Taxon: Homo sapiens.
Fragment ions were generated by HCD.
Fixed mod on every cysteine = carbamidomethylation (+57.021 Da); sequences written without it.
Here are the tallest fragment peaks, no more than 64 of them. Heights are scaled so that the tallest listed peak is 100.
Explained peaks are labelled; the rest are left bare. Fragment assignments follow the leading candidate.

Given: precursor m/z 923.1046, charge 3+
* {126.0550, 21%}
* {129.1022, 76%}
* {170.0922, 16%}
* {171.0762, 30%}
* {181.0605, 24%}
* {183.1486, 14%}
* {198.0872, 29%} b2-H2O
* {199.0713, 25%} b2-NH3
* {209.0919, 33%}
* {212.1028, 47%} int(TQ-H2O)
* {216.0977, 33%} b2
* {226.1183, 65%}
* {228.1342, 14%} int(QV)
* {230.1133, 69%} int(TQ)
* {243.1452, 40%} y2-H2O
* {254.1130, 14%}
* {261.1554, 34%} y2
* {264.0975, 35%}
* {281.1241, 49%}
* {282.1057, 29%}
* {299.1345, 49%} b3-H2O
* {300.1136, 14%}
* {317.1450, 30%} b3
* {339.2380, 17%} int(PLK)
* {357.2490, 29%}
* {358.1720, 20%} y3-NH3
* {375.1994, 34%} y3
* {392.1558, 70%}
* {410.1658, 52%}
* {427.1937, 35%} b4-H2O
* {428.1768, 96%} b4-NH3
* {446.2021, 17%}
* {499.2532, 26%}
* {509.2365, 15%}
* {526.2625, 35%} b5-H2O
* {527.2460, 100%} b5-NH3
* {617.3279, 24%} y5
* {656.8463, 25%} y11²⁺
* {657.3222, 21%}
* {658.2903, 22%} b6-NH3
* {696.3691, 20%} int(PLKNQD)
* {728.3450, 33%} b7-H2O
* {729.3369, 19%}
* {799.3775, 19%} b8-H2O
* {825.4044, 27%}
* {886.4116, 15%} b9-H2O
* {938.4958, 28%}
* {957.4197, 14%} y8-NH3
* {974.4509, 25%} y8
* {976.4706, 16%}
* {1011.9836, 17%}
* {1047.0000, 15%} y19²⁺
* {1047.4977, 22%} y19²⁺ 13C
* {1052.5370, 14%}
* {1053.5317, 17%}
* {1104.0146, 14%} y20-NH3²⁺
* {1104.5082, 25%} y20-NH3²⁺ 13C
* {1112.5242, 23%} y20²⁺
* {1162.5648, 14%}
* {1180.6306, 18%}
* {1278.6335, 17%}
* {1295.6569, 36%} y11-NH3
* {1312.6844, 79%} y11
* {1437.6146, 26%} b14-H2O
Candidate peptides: {"QSTQVMAASMSAFDPLKNQDEINKN": 0.90}
Mods: none
Calculated monoisotopic mass: 2766.2953 Da
Share of listed intensity explained: 58%
Bond coverage: 9 of 24
Protein: Protein TFG (TFG, Q92734)
Observed mass: 2766.292 Da
Residues the ladder does not order: Q1-S2, Q4-V5, A7-D14, P15-K17, N18-D20, E21-I22, K24-N25